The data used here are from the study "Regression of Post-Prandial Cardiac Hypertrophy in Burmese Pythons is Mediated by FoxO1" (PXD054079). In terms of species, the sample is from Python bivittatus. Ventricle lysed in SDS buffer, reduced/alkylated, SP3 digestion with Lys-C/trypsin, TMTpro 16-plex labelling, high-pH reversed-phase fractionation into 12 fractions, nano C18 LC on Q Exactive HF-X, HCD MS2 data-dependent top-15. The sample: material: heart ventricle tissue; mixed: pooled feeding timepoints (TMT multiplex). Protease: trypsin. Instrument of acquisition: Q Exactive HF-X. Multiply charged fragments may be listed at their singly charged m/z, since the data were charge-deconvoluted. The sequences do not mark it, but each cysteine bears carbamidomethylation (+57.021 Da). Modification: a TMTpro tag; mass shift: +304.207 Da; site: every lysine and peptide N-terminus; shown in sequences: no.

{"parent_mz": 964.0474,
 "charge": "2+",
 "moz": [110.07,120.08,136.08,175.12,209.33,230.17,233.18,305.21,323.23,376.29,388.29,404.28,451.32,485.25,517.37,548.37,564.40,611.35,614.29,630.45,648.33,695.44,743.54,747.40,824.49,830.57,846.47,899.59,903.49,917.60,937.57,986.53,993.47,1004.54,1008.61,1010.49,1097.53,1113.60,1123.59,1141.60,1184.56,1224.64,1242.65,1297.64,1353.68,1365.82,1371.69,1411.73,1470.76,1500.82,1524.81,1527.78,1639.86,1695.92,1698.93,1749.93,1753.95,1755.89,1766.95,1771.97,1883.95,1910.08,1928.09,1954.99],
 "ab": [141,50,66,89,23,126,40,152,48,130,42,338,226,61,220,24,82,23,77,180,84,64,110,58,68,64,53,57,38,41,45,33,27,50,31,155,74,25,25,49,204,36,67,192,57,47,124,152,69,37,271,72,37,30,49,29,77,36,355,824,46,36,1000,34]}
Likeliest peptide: VLLLSSPGIEEFYR
Conf.: confident, 99%
Elemental formula: C84[13C]7H144N18[15N]2O25; Calculated mass: 1926.0787 Da; Bonds covered: 9 of 13; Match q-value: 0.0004; From protein: Cell cycle and apoptosis regulator protein 2 (CCAR2, A0A9F2QWP5); Position in protein: 315-328
Assigned peaks:
m/z 175.12: y1+
m/z 485.25: y3+
m/z 614.29: y4+
m/z 1010.49: y8+
m/z 1097.53: y9+
m/z 1184.56: y10+
m/z 1297.64: y11+
m/z 404.28: b1+
m/z 517.37: b2+
m/z 630.45: b3+
m/z 743.54: b4+
m/z 830.57: b5+
m/z 917.60: b6+
m/z 993.47: y8-NH3+
m/z 899.59: b6-H2O+
m/z 376.29: a1+
m/z 120.08: imm(F)
m/z 136.08: imm(Y)
m/z 305.21: tag ion